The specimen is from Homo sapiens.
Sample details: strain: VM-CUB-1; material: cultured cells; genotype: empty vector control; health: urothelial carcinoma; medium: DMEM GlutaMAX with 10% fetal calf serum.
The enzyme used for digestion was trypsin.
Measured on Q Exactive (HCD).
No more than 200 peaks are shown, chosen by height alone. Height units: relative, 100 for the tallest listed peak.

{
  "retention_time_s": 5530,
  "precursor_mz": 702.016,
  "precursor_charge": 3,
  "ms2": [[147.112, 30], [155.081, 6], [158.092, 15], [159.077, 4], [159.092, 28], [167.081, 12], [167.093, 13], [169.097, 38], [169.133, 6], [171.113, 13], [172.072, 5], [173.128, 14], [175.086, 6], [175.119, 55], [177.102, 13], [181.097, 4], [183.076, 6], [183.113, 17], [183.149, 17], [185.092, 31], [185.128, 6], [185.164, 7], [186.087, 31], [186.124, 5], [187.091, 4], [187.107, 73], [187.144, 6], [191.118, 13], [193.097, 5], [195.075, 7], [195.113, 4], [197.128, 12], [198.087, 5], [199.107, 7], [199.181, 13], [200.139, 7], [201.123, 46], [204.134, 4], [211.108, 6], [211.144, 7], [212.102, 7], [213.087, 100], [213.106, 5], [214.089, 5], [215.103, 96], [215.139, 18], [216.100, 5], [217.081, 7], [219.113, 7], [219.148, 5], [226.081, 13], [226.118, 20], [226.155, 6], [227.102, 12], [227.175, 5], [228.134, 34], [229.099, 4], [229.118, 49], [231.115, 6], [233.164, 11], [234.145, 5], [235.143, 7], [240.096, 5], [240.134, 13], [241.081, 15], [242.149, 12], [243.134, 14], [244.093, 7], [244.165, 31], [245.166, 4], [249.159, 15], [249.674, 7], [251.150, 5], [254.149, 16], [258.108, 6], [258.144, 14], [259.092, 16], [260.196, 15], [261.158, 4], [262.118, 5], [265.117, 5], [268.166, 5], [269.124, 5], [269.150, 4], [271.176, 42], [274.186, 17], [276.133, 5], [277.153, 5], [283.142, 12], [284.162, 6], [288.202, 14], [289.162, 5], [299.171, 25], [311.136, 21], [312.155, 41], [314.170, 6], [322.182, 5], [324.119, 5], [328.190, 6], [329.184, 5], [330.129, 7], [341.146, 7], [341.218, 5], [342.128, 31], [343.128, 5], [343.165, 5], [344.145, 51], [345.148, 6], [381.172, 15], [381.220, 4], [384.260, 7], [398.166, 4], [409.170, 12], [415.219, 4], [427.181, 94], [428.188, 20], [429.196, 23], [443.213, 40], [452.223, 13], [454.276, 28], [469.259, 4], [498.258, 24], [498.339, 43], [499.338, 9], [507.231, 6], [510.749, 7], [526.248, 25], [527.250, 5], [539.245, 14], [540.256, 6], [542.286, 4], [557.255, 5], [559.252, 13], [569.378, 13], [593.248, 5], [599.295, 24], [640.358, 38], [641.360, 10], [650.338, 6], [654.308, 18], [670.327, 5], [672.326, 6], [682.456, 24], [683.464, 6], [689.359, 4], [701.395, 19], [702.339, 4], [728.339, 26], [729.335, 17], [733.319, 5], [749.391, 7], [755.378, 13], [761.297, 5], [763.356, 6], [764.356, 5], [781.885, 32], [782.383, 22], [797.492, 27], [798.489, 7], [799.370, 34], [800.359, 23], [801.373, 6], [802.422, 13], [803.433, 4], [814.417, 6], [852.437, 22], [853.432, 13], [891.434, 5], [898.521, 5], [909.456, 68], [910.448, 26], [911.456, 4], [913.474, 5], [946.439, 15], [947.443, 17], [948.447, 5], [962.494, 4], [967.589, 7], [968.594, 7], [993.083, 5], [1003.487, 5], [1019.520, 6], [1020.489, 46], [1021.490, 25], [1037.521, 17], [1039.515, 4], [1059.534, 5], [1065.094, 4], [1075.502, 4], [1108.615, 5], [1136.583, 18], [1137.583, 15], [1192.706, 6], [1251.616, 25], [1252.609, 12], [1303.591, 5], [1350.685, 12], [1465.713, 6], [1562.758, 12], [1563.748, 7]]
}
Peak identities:
| m/z | ion |
|---|---|
| 147.112 | y1+ |
| 260.196 | y2+ |
| 454.276 | y3+ |
| 640.358 | y4+ |
| 755.378 | y5+ |
| 852.437 | y6+ |
| 909.456 | y7+ |
| 1037.521 | y8+ |
| 1136.583 | y9+ |
| 1251.616 | y10+ |
| 1350.685 | y11+ |
| 1465.713 | y12+ |
| 1562.758 | y13+ |
| 781.885 | y13++ |
| 215.103 | b2+ |
| 328.190 | b3+ |
| 443.213 | b4+ |
| 542.286 | b5+ |
| 891.434 | y7-H2O+ |
| 1020.489 | y8-NH3+ |
| 510.749 | y8-NH3++ |
| 187.107 | a2+ |
| 415.219 | a4+ |
| 283.142 | int QGP |
| 312.155 | int DVP |
| 314.170 | int VDV |
| 330.129 | int DVD |
| 344.145 | int DID |
| 398.166 | int QGPD |
| 427.181 | int DVPD |
| 429.196 | int DVDV |
| 526.248 | int PDVDV |
| 593.248 | int PDWH(cam) |
| 654.308 | int PDVDVQ |
| 159.092 | Imm-W |
| 345.148 | int DID isotope |
| 428.188 | int DVPD isotope |
| 527.250 | int PDVDV isotope |
| 641.360 | y4+ isotope |
| 782.383 | y13++ isotope |
| 1021.490 | y8-NH3+ isotope |
| 1137.583 | y9+ isotope |
| 1252.609 | y10+ isotope |
| 1563.748 | y13+ isotope |
Sequence: VDIDVPDVDVQGPDWH(cam)LK (0.90)
Modifications: carbamidomethylation on H16
Chemical formula: C94H142N24O31
Calculated mass: 2103.0273 Da
Intensity explained: 36%
Backbone bonds with an ion: 16 of 17
Source protein: Neuroblast differentiation-associated protein AHNAK (AHNAK, Q09666)
Organism: Homo sapiens